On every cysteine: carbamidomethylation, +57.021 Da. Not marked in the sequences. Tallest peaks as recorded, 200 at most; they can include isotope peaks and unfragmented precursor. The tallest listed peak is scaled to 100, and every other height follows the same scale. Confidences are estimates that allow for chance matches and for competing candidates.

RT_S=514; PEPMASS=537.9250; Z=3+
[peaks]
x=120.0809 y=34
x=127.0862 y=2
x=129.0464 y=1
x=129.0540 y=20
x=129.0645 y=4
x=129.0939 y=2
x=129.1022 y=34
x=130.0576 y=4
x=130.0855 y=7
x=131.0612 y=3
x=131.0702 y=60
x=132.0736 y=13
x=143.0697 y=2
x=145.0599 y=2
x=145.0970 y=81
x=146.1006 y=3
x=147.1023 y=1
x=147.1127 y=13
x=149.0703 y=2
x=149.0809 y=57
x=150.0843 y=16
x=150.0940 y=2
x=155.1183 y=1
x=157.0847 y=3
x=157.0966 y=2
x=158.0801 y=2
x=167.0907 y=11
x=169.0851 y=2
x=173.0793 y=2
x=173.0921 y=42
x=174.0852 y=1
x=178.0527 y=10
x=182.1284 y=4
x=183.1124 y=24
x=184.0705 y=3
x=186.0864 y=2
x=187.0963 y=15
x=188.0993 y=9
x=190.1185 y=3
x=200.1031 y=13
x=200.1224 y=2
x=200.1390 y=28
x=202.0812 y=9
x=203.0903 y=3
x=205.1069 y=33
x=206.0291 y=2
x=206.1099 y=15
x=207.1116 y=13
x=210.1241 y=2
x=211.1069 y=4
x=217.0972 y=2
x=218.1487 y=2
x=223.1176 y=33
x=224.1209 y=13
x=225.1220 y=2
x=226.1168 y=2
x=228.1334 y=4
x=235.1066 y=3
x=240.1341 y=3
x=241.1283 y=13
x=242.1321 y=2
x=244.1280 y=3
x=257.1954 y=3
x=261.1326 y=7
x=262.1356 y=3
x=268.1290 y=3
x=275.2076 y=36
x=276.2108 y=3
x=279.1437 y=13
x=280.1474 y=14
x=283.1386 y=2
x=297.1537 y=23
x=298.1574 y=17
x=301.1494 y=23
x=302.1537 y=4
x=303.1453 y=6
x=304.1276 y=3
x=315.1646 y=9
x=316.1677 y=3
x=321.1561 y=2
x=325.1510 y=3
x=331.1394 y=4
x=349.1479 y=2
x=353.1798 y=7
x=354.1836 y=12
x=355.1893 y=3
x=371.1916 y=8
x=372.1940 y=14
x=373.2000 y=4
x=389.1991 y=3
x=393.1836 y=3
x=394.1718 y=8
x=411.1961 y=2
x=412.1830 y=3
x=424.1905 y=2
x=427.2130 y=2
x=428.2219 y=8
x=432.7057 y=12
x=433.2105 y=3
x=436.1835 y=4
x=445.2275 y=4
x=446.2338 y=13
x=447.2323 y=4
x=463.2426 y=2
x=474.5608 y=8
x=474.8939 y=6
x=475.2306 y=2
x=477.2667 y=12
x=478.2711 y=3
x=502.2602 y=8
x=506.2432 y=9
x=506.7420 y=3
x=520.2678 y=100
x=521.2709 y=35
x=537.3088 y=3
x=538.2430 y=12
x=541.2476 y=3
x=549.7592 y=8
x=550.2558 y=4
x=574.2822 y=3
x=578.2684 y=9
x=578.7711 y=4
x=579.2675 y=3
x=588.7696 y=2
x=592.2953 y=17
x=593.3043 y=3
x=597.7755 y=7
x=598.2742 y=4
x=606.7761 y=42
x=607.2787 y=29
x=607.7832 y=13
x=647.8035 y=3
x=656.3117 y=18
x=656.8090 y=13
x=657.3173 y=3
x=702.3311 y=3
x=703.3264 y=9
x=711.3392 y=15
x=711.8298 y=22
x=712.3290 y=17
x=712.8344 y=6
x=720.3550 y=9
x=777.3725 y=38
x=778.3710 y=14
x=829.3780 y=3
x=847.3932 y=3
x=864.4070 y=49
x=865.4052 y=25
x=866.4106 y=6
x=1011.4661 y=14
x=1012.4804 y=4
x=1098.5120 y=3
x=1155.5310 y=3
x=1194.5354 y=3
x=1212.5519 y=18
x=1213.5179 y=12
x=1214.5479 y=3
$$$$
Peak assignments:
y1: 147.1127
y2: 275.2076
y4: 477.2667
y5: 592.2953
y6: 720.3550
y7: 777.3725
y8: 864.4070
y8^2: 432.7057
y9: 1011.4661
y9^2: 506.2432
y10: 1098.5120
y10^2: 549.7592
y11: 1155.5310
y11^2: 578.2684
y12: 1212.5519
y12^2: 606.7761
y13^2: 656.3117
b2: 173.0921
b3: 301.1494
y1-H2O: 129.1022
y1-NH3: 130.0855
y2-H2O: 257.1954
y5-H2O: 574.2822
y6-NH3: 703.3264
y8-NH3^2: 424.1905
y10-NH3^2: 541.2476
y12-H2O: 1194.5354
y12-H2O^2: 597.7755
y13-NH3^2: 647.8035
y14-H2O^2: 711.3392
y14-NH3^2: 711.8298
b3-H2O: 283.1386
a2: 145.0970
int. GS: 145.0599
int. VG: 157.0966
int. GGS-H2O: 184.0705
int. GQ: 186.0864
int. AQ: 200.1031
int. QV-CO: 200.1390
int. GGS: 202.0812
int. SF-CO: 207.1116
int. SF-H2O: 217.0972
int. QV: 228.1334
int. SF: 235.1066
int. DK: 244.1280
int. GGSF: 349.1479
immonium F: 120.0809
a2+i: 146.1006
y2+i: 276.2108
b3+i: 302.1537
y8^2+i: 433.2105
y4+i: 478.2711
y9^2+i: 506.7420
y10^2+i: 550.2558
y11^2+i: 578.7711
y11^2+2i: 579.2675
y5+i: 593.3043
y12-H2O^2+i: 598.2742
y12^2+i: 607.2787
y12^2+2i: 607.7832
y13^2+i: 656.8090
y14-NH3^2+i: 712.3290
y14-NH3^2+2i: 712.8344
y7+i: 778.3710
y8+i: 865.4052
y8+2i: 866.4106
Proposed peptide: TAQVGGSFSGQDSDKK
Conf.: 99%
Modified residues: none
Molecular formula: C66H106N20O27
Bonds covered: 13 of 15
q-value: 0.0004
Organism: Mus musculus
Measured neutral mass: 1610.753 Da
Residues the ladder does not order: T1-A2, S13-D14

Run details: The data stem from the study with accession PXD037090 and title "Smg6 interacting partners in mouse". The analysed material came from Mus musculus. The study asks how the NMD endonuclease SMG6 acts in male germ cells and whether it links to the chromatoid body and the piRNA pathway. Testis lysates from adult mice were immunoprecipitated with anti-SMG6, anti-SMG7 or rabbit IgG control, and the bound proteins were identified by mass spectrometry. Recorded for this sample: material: testis lysate; treatment: immunoprecipitation with anti-SMG7. The digesting enzyme was trypsin. MS2 spectra: HCD, acquired on LTQ Orbitrap Elite.